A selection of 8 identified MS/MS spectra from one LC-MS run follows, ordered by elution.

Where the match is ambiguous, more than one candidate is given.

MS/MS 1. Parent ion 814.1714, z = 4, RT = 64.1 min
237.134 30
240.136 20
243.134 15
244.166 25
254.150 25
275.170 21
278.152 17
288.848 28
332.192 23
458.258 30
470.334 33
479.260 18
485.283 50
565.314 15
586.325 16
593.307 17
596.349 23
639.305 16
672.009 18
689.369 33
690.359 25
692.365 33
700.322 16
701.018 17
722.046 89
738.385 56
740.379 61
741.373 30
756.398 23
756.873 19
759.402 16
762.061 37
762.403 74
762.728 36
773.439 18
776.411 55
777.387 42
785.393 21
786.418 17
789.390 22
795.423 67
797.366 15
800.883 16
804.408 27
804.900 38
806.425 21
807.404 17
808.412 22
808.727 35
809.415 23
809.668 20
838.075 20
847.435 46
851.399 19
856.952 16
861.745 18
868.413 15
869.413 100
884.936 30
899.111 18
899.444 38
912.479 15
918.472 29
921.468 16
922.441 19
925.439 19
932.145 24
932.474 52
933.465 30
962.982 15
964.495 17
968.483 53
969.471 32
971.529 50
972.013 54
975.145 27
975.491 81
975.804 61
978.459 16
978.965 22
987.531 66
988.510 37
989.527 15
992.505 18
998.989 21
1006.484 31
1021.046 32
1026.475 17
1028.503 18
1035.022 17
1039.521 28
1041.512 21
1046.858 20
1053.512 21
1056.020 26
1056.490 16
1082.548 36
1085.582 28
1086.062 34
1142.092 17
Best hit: ISKEVLAGRPLFPHVLCHNCAVEFNFGQK (90%)
Interpreted peaks: 240.136 = y4++ | 275.170 = y2+ | 332.192 = y3+ | 458.258 = b4+ | 479.260 = y4+ | 593.307 = y5+ | 740.379 = y6+ | 762.728 = b21+++ | 773.439 = b14++ | 809.668 = precursor-H2O++++ | 851.399 = y7-H2O+ | 869.413 = y7+ | 968.483 = y8+ | 1039.521 = y9+

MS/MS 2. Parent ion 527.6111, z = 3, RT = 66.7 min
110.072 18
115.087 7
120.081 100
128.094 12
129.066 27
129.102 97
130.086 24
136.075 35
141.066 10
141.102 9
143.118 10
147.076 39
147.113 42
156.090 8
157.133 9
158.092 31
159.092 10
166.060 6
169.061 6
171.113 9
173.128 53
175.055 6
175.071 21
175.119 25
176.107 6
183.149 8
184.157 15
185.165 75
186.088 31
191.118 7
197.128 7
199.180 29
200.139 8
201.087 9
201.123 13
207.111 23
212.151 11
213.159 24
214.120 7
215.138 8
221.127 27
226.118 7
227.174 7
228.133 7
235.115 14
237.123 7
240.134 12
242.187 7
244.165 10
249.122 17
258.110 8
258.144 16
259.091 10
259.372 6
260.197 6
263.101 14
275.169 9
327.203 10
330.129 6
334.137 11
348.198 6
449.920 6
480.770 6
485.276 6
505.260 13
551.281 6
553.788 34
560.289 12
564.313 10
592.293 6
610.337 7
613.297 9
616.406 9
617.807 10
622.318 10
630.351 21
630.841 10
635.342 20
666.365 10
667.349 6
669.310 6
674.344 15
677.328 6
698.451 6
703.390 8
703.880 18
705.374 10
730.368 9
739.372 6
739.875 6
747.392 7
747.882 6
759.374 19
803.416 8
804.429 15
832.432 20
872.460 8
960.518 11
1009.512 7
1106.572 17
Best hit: SSFDALKELNDTLK (99%)
Interpreted peaks: 120.081 = immonium F | 129.102 = y1-H2O+ | 130.086 = y1-NH3+ | 147.076 = a2+ | 147.113 = y1+ | 175.071 = b2+ | 242.187 = y2-H2O+ | 260.197 = y2+ | 334.137 = internal FDA | 480.770 = y8++ | 564.313 = y10-NH3++ | 630.351 = y11++ | 703.390 = y6+ | 703.880 = y12++ | 747.392 = y13++ | 832.432 = y7+ | 960.518 = y8+

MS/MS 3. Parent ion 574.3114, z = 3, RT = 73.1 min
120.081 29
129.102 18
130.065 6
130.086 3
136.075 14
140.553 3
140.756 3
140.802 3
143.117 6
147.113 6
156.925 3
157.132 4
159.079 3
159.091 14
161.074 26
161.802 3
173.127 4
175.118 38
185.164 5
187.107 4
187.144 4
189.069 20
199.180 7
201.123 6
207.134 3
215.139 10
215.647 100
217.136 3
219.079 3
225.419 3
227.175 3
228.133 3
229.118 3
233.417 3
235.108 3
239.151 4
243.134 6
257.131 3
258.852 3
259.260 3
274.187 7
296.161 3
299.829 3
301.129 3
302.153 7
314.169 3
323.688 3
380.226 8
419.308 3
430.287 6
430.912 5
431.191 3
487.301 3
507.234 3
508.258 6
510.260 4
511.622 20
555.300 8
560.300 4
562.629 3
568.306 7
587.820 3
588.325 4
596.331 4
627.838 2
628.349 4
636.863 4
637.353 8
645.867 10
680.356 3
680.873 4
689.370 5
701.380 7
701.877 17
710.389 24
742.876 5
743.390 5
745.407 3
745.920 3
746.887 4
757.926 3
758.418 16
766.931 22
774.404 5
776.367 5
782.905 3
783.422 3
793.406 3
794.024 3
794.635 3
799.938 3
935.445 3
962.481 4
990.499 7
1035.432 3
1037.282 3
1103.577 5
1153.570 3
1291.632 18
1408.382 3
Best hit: GMLEVFRELTDVRR (99%)
Interpreted peaks: 120.081 = immonium F | 161.074 = a2+ | 175.118 = y1+ | 187.144 = internal LT-CO | 189.069 = b2+ | 201.123 = internal EV-CO | 207.134 = y3-NH3++ | 215.139 = internal LT | 215.647 = y3++ | 229.118 = internal EV | 243.134 = internal LE | 302.153 = b3+ | 323.688 = y5++ | 380.226 = y6++ | 430.287 = y3+ | 431.191 = b4+ | 511.622 = y12+++ | 555.300 = y13+++ | 568.306 = precursor-H2O+++ | 587.820 = y9-NH3++ | 588.325 = y9-NH3++ M+1 | 596.331 = y9++ | 628.349 = y5-H2O+ | 636.863 = y10-H2O++ | 637.353 = y10-NH3++ | 645.867 = y10++ | 701.380 = y11-H2O++ | 701.877 = y11-NH3++ | 710.389 = y11++ | 757.926 = y12-H2O++ | 758.418 = y12-NH3++ | 766.931 = y12++ | 962.481 = b8+ | 1291.632 = b11+

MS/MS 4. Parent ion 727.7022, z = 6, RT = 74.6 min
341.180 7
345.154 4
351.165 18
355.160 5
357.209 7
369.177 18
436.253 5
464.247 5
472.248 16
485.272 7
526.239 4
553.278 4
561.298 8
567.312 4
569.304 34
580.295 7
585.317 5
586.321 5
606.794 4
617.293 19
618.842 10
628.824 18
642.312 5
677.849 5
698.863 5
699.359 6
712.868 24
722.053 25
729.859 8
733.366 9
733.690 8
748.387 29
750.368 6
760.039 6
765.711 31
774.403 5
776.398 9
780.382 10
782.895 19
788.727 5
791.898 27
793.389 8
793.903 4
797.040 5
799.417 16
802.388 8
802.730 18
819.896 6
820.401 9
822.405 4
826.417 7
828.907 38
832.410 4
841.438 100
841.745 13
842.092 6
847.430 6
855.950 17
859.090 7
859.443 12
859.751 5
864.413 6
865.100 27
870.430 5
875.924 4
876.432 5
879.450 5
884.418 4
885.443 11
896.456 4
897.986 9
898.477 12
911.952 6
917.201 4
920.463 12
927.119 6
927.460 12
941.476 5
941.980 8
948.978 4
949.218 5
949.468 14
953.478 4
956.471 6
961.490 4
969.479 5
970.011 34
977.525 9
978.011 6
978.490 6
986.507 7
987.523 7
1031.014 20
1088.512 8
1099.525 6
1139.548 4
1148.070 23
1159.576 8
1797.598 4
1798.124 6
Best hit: VLTHFFEREPPAASWAVQPHYQLPTAFRAEWEPPEAR (99%)
Interpreted peaks: 345.154 = internal ASW | 472.248 = y4+ | 526.239 = internal QPHY | 569.304 = y5+ | 580.295 = b9++ | 628.824 = b10++ | 712.868 = b12++ | 729.859 = y12++ | 733.366 = y18+++ | 748.387 = b13++ | 765.711 = y19+++ | 780.382 = y13++ | 782.895 = b14-H2O++ | 791.898 = b14++ | 819.896 = y14-H2O++ | 820.401 = y14-NH3++ | 828.907 = y14++ | 841.438 = y21+++ | 865.100 = y22+++ | 875.924 = b15-H2O++ | 876.432 = b15-NH3++ | 884.418 = y7+ | 885.443 = y15++ | 911.952 = b16-NH3++ | 920.463 = b16++ | 927.119 = y23+++ | 927.460 = y23+++ M+1 | 949.468 = y16++ | 961.490 = b17-NH3++ | 970.011 = b17++ | 1031.014 = y17++ | 1099.525 = y18++ | 1139.548 = y19-NH3++ | 1148.070 = y19++ | 1159.576 = b9+

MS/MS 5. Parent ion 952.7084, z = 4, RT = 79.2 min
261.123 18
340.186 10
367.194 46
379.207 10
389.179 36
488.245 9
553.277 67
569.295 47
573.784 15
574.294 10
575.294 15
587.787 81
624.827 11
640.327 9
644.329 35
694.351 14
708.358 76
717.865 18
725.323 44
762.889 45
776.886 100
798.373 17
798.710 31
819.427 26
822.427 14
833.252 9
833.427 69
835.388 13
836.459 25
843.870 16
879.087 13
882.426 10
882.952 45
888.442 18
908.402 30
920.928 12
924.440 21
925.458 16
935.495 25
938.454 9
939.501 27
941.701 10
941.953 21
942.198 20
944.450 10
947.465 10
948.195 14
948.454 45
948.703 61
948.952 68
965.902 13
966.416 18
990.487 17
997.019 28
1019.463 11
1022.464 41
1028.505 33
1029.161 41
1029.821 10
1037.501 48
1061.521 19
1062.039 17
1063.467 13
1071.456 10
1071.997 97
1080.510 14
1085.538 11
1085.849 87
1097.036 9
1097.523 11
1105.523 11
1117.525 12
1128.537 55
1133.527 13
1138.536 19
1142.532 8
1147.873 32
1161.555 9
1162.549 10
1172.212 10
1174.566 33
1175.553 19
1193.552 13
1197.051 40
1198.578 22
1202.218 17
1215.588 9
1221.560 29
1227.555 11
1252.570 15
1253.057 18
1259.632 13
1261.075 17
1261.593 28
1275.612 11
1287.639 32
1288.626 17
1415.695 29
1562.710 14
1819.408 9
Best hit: TFLRENFEHIQHIVIDEAQNFRTEDGDWYGK (99%)
Interpreted peaks: 367.194 = y3+ | 379.207 = internal HIQ | 553.277 = y4+ | 587.787 = b9++ | 644.329 = b10++ | 708.358 = b11++ | 725.323 = y6+ | 776.886 = b12++ | 798.373 = y20+++ | 798.710 = y20+++ M+1 | 833.427 = b13++ | 843.870 = y14++ | 882.952 = b14++ | 908.402 = y15++ | 924.440 = y23+++ | 939.501 = b15++ | 948.195 = precursor-H2O++++ | 948.454 = precursor-NH3++++ | 948.703 = precursor-NH3++++ M+1 | 948.952 = precursor-NH3++++ M+2 | 965.902 = y16++ | 997.019 = b16++ | 1022.464 = y17++ | 1028.505 = b25+++ | 1037.501 = b8+ | 1061.521 = b17++ | 1063.467 = y18-NH3++ | 1071.997 = y18++ | 1085.849 = b27+++ | 1097.523 = y27+++ | 1128.537 = y19++ | 1147.873 = b28+++ | 1174.566 = b9+ | 1197.051 = y20++ | 1202.218 = b29+++ | 1252.570 = y21-NH3++ | 1261.075 = y21++ | 1287.639 = b10+ | 1415.695 = b11+

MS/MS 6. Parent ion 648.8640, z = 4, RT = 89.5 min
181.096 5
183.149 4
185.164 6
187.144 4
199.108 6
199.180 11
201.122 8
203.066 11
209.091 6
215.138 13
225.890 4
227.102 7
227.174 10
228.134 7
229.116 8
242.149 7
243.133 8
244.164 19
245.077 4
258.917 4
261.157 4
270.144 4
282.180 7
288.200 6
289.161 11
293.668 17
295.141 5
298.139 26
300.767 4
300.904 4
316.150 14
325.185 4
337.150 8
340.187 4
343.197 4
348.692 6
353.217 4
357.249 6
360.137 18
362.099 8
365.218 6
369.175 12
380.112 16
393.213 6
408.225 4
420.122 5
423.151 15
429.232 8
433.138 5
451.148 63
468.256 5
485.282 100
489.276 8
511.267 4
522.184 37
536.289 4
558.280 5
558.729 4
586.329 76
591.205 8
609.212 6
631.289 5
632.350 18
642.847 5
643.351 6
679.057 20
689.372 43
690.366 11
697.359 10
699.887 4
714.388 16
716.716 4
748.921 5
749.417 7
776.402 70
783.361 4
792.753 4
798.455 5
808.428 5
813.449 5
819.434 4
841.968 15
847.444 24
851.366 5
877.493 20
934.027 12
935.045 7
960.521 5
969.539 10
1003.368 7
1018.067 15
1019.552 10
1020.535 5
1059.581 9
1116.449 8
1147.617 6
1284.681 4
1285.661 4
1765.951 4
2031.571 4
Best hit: DSLLEPALASVVIHKEATVFDLPK (99%)
Interpreted peaks: 203.066 = b2+ | 244.164 = y2+ | 282.180 = internal PAL | 298.139 = b3-H2O+ | 316.150 = b3+ | 340.187 = internal LEP | 343.197 = internal ALAS | 353.217 = internal PALA | 357.249 = y3+ | 429.232 = b4+ | 558.280 = b5+ | 642.847 = y11++ | 643.351 = y11++ M+1 | 679.057 = y19+++ | 714.388 = b14-H2O++ | 748.921 = y13++ | 749.417 = y13++ M+1 | 798.455 = y14++ | 841.968 = y15++ | 877.493 = y16++ | 934.027 = y17++ | 969.539 = y18++ | 1018.067 = y19++ | 1019.552 = y9+ | 1147.617 = y10+ | 1284.681 = y11+

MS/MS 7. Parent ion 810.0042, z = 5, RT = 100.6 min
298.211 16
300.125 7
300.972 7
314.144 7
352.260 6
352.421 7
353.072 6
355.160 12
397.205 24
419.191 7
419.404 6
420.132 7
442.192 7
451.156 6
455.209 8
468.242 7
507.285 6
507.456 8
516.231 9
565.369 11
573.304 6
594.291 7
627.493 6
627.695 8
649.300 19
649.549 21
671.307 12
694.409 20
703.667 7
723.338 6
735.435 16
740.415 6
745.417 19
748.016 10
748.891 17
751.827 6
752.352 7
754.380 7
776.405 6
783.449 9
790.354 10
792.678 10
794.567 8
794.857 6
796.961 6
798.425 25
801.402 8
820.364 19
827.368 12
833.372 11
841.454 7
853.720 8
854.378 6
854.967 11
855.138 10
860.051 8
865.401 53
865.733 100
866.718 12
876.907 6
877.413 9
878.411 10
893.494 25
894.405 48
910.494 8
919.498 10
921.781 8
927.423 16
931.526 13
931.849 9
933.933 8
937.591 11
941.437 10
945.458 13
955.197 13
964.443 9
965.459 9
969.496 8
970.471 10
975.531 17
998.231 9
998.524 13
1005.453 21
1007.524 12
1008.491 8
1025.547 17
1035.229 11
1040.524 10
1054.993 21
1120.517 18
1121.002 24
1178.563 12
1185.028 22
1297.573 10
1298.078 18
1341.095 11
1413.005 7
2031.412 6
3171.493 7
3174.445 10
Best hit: ILAPGIEPFSLQVSPQEMVQEIHQVLMDREDTCHR (90%)
Interpreted peaks: 298.211 = b3+ | 355.160 = internal PQE | 397.205 = internal PGIE | 442.192 = internal SPQE | 516.231 = y4+ | 565.369 = b6+ | 694.409 = b7+ | 703.667 = y17+++ | 751.827 = y12++ | 790.354 = y19+++ | 820.364 = y13++ | 865.401 = y21+++ | 865.733 = y21+++ M+1 | 876.907 = y14++ | 877.413 = y14++ M+1 | 894.405 = y22+++ | 927.423 = y23+++ | 941.437 = y15++ | 1005.453 = y16++ | 1025.547 = b10+ | 1054.993 = y17++ | 1120.517 = y18++ | 1185.028 = y19++ | 1297.573 = y21++ | 1298.078 = y21++ M+1 | 1341.095 = y22++

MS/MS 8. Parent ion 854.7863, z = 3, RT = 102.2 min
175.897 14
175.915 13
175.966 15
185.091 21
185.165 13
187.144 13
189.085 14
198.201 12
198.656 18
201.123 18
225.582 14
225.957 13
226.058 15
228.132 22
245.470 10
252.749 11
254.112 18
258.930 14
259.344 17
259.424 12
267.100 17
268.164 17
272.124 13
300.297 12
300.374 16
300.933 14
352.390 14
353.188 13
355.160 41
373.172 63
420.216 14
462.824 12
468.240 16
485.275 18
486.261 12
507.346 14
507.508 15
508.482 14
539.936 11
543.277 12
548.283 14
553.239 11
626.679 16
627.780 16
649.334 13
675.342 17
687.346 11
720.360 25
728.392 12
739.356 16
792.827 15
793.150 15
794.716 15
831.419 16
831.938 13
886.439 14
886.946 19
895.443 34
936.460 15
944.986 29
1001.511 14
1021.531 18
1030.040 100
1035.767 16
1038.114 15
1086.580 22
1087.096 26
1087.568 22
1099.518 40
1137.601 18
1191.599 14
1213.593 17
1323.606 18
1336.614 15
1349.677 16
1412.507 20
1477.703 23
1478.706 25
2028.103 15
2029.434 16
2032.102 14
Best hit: STTTIGLVQALGAHLYQNVFACVR (90%)
Interpreted peaks: 189.085 = b2+ | 272.124 = b3-H2O+ | 373.172 = b4-H2O+ | 543.277 = b6-H2O+ | 675.342 = y11++ | 739.356 = y13++ | 831.419 = y15++ | 886.946 = y16-NH3++ | 895.443 = y16++ | 936.460 = y8+ | 944.986 = y17++ | 1021.531 = y19-NH3++ | 1030.040 = y19++ | 1086.580 = y20++ | 1099.518 = y9+ | 1349.677 = y11+ | 1477.703 = y13+ | 1478.706 = y13+ M+1

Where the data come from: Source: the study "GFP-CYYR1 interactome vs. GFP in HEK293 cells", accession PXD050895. In terms of species, the sample is from Homo sapiens. Experimental condition: strain: HEK293; material: cell lysate; extract: GFP-Trap affinity pull-down. The protease used was trypsin. Spectra were acquired by HCD fragmentation; the instrument was Q Exactive HF-X.